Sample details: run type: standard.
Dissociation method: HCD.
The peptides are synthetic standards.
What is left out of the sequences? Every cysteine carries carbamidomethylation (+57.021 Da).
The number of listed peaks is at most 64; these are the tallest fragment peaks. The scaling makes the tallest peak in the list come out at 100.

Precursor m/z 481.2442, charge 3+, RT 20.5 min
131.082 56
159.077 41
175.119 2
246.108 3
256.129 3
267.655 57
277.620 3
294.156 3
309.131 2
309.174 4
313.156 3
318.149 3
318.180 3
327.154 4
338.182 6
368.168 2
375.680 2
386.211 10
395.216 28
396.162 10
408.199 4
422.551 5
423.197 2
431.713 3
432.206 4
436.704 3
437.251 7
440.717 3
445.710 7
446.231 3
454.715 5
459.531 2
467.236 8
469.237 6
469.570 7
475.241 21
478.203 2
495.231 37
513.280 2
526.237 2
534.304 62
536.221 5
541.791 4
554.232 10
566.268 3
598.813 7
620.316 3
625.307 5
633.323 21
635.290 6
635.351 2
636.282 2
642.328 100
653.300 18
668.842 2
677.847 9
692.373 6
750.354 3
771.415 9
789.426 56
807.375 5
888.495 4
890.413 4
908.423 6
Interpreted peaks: y1 = 175.12, y2 = 338.18, y3 = 437.25, y4 = 534.30, y4^2 = 267.66, y5 = 635.35, y5^2 = 318.18, y6 = 692.37, y7 = 789.43, y7^2 = 395.22, y8 = 888.50, y9^2 = 513.28, y10^2 = 541.79, y11^2 = 598.81, y12^2 = 642.33, y13^2 = 677.85, b2 = 159.08, b3 = 246.11, b6 = 554.23, b6^2 = 277.62, b7 = 653.30, b7^2 = 327.15, b8 = 750.35, b8^2 = 375.68, b9 = 807.38, b10 = 908.42, b10^2 = 454.72, y5-H2O^2 = 309.17, y7-H2O = 771.42, y7-H2O^2 = 386.21, y12-H2O^2 = 633.32, y13-H2O^2 = 668.84, b6-H2O = 536.22, b7-H2O = 635.29, b7-H2O^2 = 318.15, b10-H2O = 890.41, b10-H2O^2 = 445.71, b13-H2O^2 = 625.31, a2 = 131.08, a6 = 526.24, precursor-H2O^3 = 475.24, internal-PGT = 256.13, internal-GHV = 294.16, internal-NGH = 309.13, internal-SNGH = 396.16, internal-NGHV = 408.20
First choice: SASNGHVPGTPVYR, very high, 99%
Monoisotopic mass: 1440.7110 Da; Precursor error: -0.1 ppm; Matched intensity: 87%; Cleavages seen: 13 of 13; Order not shown by the fragments: none